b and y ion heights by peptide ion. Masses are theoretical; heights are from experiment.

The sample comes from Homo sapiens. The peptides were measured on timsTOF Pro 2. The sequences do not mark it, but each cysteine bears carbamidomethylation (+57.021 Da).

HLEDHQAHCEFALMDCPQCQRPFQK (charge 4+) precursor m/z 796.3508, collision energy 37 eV
```text
564.736 (I=73) (b9++)
629.257 (I=59) (b10++)
702.791 (I=20) (b11++)
738.310 (I=85) (b12++)
797.850 (I=42) (y12++)
803.452 (I=19) (y6)
831.374 (I=100) (b7)
854.392 (I=58) (y13++)
1188.594 (I=37) (y9)
1348.625 (I=56) (y10)
```

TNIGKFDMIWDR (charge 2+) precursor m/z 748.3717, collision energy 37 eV
```text
216.098 (I=73) (b2)
329.182 (I=62) (b3)
386.203 (I=83) (b4)
476.225 (I=96) (y3)
514.298 (I=56) (b5)
589.309 (I=27) (y4)
661.367 (I=41) (b6)
720.350 (I=51) (y5)
835.377 (I=58) (y6)
907.434 (I=16) (b8)
982.445 (I=100) (y7)
1110.540 (I=12) (y8)
1167.562 (I=86) (y9)
1321.625 (I=32) (b11)
```

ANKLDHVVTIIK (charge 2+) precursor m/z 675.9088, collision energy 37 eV
```text
260.197 (I=62) (y2)
314.182 (I=99) (b3)
373.281 (I=24) (y3)
427.266 (I=61) (b4)
474.329 (I=26) (y4)
542.293 (I=81) (b5)
573.397 (I=50) (y5)
672.465 (I=60) (y6)
679.352 (I=86) (b6)
778.421 (I=70) (b7)
809.524 (I=49) (y7)
877.489 (I=60) (b8)
924.551 (I=25) (y8)
978.537 (I=54) (b9)
1037.635 (I=100) (y9)
1091.621 (I=89) (b10)
1165.730 (I=11) (y10)
1204.705 (I=49) (b11)
```

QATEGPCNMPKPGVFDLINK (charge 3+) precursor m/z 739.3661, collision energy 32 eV
```text
147.113 (I=53) (y1)
261.156 (I=57) (y2)
301.151 (I=44) (b3)
374.240 (I=34) (y3)
430.193 (I=60) (b4)
487.215 (I=38) (b5)
487.324 (I=12) (y4)
501.785 (I=60) (y9++)
565.832 (I=100) (y10++)
602.351 (I=11) (y5)
614.358 (I=60) (y11++)
679.879 (I=77) (y12++)
736.900 (I=79) (y13++)
749.419 (I=45) (y6)
816.915 (I=49) (y14++)
865.387 (I=65) (b16++)
865.442 (I=47) (y15++)
893.953 (I=81) (y16++)
905.509 (I=25) (y8)
958.474 (I=48) (y17++)
978.471 (I=57) (b18++)
989.382 (I=23) (b9)
1002.562 (I=60) (y9)
1008.998 (I=62) (y18++)
1227.710 (I=56) (y11)
1358.750 (I=48) (y12)
```